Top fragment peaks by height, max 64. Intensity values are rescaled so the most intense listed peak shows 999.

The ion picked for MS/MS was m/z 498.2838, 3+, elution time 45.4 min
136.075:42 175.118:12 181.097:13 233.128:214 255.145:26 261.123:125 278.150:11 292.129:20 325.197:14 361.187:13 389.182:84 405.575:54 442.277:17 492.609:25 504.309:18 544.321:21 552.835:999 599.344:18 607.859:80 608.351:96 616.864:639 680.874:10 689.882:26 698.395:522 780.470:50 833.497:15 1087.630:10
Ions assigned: 552.835 y10++; 616.864 y11++; 698.395 y12++; 233.128 a2; 261.123 b2; 608.351 y11-NH3++; 389.182 b3; 780.470 y7; 136.075 Imm-Y; 255.145 y2-NH3; 689.882 y12-NH3++; 492.609 precursor-NH3+++; 544.321 y10-NH3++; 292.129 int YQ; 504.309 y9++; 442.277 y4; 325.197 y3-H2O; 361.187 a3; 175.118 y1; 1087.630 y10-NH3
Best match: PYQPARPQIVAPR [almost certain, 99%]
Theoretical neutral mass: 1491.8310 Da | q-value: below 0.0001 | Organism: Rhodotorula toruloides | Neutral mass: 1491.830 Da | Specificity: one end was not made by the enzyme

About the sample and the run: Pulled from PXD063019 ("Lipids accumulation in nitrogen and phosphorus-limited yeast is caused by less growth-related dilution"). The study's record names Yarrowia lipolytica and Rhodotorula toruloides. Sample conditions: strain: IFO0880; material: cells; method: label-free data-dependent acquisition, Orbitrap Fusion Lumos. The peptides result from digestion with trypsin. Frag. method: HCD.